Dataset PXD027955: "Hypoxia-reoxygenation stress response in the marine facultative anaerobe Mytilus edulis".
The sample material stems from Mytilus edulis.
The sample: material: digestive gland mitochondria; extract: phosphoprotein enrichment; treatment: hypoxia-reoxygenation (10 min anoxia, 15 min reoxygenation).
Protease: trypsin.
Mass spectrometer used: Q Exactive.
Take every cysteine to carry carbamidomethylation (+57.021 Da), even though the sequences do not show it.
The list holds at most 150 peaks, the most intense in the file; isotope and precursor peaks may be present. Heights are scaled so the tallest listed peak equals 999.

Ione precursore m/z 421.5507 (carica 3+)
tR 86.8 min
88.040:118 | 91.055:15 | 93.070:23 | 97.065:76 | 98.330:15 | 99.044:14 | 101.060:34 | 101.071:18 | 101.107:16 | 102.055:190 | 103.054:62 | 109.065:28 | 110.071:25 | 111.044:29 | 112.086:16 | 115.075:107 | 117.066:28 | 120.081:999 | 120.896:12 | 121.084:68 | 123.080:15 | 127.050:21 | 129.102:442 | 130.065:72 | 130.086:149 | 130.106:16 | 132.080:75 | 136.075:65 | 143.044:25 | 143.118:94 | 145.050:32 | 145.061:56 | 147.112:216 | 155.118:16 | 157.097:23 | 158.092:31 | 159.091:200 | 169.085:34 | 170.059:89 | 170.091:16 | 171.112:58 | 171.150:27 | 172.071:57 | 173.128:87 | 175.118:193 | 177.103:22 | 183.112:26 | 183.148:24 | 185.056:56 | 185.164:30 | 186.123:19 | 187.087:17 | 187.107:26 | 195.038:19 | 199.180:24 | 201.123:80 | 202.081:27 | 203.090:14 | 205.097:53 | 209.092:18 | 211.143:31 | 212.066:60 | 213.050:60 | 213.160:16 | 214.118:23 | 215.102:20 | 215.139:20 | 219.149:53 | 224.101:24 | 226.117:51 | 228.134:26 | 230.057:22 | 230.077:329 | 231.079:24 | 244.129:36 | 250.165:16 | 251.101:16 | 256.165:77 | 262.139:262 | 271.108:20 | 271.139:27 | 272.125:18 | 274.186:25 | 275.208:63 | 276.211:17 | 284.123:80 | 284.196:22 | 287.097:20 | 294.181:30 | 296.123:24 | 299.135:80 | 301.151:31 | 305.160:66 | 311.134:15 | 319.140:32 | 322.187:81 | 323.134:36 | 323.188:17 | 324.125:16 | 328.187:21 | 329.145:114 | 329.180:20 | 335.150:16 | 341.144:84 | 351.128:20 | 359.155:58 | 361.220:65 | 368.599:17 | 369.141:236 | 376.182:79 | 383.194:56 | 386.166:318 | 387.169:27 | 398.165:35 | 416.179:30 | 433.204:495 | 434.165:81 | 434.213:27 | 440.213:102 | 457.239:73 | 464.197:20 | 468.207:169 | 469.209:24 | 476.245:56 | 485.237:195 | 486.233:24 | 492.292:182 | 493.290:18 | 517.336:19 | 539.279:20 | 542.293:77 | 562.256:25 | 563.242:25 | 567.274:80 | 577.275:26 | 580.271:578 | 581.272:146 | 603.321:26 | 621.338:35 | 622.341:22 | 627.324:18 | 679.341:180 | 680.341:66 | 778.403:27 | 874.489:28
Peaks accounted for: 88.04 a1, 101.11 immonium K, 120.08 immonium F, 121.08 immonium F 13C, 129.10 y1-H2O, 130.09 y1-NH3, 130.11 y1-H2O 13C, 147.11 y1, 157.10 int VG, 172.07 int GN, 177.10 int FG-CO, 186.12 int NV-CO, 202.08 a2, 205.10 int FG, 212.07 b2-H2O, 213.05 b2-NH3, 214.12 int NV, 230.08 b2, 231.08 b2 13C, 244.13 y2-H2O, 256.17 int VGV, 262.14 y2, 271.14 int NVG, 287.10 int GND, 301.15 a3, 311.13 b3-H2O, 319.14 int FGN, 329.15 b3, 359.16 y3-NH3, 369.14 b4-NH3, 376.18 y3, 386.17 b4, 387.17 b4 13C, 416.18 y4-NH3, 433.20 y4, 434.17 int FGND, 457.24 a5, 468.21 b5-NH3, 469.21 b5-NH3 13C, 485.24 b5, 562.26 y5-H2O, 563.24 y5-NH3, 567.27 b6-NH3, 580.27 y5, 581.27 y5 13C, 679.34 y6, 680.34 y6 13C, 778.40 y7
Likeliest peptide: DNVGVVVFGNDK
How sure: near certain, 99%
Mods: none
Theoretical neutral mass: 1261.6303 Da
Mass error: +0.0 ppm
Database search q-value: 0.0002
Measured neutral mass: 1261.630 Da